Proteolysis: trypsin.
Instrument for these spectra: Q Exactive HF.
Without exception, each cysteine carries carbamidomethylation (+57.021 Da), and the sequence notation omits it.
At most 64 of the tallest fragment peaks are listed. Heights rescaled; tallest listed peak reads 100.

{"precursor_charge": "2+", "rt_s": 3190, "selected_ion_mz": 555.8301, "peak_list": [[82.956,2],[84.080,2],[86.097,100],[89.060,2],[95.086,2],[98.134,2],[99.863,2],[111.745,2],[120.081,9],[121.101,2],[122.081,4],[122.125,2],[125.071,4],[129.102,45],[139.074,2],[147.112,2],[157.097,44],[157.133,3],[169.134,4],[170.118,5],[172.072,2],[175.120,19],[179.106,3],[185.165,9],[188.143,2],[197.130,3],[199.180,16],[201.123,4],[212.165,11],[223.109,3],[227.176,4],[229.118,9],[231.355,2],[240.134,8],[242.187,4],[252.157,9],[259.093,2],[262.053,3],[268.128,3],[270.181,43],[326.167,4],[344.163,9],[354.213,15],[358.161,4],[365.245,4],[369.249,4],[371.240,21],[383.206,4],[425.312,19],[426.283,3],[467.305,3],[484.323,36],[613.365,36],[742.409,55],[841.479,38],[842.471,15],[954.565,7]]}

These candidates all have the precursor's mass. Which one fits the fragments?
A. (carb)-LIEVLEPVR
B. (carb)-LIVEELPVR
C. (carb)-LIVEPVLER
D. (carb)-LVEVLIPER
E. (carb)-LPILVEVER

B, peptide (carb)-LIVEELPVR.

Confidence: very likely
Matched peaks: 175.120: y1 +R, 371.240: y3 +PV, 484.323: y4 +L, 613.365: y5 +E, 742.409: y6 +E, 841.479: y7 +V, 954.565: y8 +I, 157.097: b1 +(carb)-L, 270.181: b2 +I, 369.249: b3 +V, 354.213: y3-NH3, 129.102: a1, 242.187: a2, 169.134: int PV-CO, 197.130: int PV, 201.123: int VE-CO, 229.118: int VE, 259.093: int EE, 358.161: int VEE, 86.097: L/I immonium